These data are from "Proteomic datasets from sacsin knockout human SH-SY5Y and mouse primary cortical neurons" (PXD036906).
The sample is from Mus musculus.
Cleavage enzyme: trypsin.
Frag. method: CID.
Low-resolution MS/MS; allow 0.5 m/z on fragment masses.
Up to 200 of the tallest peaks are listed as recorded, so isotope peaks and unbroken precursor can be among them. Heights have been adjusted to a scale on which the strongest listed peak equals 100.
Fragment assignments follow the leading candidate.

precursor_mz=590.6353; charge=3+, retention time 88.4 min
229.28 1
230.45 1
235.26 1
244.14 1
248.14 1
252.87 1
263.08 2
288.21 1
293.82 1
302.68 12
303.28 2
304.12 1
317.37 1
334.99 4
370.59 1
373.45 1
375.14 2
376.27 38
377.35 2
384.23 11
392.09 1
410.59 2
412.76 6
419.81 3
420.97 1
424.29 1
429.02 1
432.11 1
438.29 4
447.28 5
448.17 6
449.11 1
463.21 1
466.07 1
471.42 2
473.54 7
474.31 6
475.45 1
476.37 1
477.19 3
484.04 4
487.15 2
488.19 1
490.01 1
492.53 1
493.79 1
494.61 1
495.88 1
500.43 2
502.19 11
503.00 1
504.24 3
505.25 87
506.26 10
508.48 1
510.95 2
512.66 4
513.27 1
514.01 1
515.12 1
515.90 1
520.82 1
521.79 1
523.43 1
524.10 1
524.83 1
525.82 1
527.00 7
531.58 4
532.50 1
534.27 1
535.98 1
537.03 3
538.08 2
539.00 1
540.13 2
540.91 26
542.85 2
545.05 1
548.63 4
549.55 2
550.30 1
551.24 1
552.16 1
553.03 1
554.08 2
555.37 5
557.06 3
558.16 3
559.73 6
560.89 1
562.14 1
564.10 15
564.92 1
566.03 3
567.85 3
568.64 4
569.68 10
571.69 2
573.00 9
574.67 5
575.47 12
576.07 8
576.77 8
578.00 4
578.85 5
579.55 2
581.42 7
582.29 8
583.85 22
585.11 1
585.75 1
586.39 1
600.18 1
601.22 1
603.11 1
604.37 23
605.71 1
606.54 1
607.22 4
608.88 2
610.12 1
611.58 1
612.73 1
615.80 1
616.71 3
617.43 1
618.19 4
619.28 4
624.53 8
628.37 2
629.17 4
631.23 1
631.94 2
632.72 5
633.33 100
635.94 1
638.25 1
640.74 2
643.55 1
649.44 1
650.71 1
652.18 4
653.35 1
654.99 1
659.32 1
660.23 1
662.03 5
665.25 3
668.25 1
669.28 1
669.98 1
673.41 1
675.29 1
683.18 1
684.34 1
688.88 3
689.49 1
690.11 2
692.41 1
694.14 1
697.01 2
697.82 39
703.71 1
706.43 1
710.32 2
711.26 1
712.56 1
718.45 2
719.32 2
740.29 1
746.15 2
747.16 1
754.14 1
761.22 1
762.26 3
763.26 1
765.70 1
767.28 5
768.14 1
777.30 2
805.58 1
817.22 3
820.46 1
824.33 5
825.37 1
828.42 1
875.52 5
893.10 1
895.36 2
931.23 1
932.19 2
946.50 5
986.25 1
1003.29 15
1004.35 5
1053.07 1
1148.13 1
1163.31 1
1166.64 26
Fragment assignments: 376.27 y1+, 505.25 y2+, 604.37 y3+, 302.68 y3++, 384.23 y4++, 576.77 y8++, 263.08 b2+, 618.19 b5+, 1003.29 b9+, 502.19 b9++, 1166.64 b10+, 583.85 b10++, 633.33 b11++, 624.53 b11-H2O++, 697.82 y10++ or b12++, 377.35 y1+ isotope, 506.26 y2+ isotope, 1004.35 b9+ isotope
Potential peptides:
* DFINQQADAYVEK[TMT6plex] - 99%
Share of listed intensity explained: 50%
Bond coverage: 6 of 12
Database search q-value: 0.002
Taxon: Mus musculus
Precursor neutral mass: 1768.884 Da